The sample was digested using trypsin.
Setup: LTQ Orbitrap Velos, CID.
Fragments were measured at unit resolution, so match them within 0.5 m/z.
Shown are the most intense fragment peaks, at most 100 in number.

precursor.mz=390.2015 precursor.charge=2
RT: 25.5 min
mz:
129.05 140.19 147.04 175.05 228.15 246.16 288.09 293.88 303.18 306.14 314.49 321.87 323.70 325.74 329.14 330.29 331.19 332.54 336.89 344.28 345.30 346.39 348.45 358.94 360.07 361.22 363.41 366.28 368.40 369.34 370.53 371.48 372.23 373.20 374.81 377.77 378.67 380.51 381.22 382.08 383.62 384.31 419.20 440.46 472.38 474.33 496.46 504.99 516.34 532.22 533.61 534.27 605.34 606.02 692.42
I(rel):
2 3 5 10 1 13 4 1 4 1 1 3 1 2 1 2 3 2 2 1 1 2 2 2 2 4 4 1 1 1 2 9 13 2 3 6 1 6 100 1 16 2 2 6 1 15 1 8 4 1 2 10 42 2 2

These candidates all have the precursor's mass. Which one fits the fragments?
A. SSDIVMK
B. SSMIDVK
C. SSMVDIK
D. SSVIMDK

B, which is SSMIDVK. Matched fragment ions of the b and y series: 6 for A, 12 for B, 9 for C and 6 for D.

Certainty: very strong, 99%
Ions assigned: {"246.16": "y2", "361.22": "y3", "474.33": "y4", "605.34": "y5", "303.18": "y5++", "692.42": "y6", "175.05": "b2", "534.27": "b5", "129.05": "y1-H2O", "288.09": "b3-H2O", "516.34": "b5-H2O", "381.22": "p-H2O++"}